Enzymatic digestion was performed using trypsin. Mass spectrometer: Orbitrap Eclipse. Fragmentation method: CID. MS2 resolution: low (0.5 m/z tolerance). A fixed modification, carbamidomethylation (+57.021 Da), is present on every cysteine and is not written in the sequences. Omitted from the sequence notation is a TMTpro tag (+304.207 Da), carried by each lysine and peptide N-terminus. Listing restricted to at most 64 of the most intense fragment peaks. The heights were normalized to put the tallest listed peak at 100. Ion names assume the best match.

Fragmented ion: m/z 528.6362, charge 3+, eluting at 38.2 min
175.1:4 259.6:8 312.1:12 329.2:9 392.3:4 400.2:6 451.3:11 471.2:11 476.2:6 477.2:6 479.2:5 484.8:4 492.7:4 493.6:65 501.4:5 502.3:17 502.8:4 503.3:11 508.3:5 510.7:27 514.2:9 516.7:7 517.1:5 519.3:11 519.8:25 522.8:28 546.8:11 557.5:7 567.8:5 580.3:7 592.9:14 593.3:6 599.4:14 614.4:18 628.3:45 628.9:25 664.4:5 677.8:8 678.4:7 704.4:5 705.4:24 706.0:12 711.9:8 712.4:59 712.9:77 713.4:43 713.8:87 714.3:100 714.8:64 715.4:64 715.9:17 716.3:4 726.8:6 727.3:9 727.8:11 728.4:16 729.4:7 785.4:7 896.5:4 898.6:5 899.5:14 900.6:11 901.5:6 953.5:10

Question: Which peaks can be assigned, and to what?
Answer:
175.1 y1
329.2 y3
400.2 y4
471.2 y5
599.4 y6
785.4 y8
953.5 y10
259.6 b2^2+
493.6 b7^2+
557.5 b8^2+
592.9 b9^2+
628.3 b10^2+
705.4 b12^2+
312.1 y3-NH3
501.4 b2-NH3
614.4 b3-NH3
728.4 y7 or b4
522.8 parent-H2O^3+

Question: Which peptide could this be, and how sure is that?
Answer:
  GRIPAGEQAAPGR	firm

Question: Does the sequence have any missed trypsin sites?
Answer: Yes, 1: after R2.

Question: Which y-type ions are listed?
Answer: y1, y3, y4, y5, y6, y8 and y10.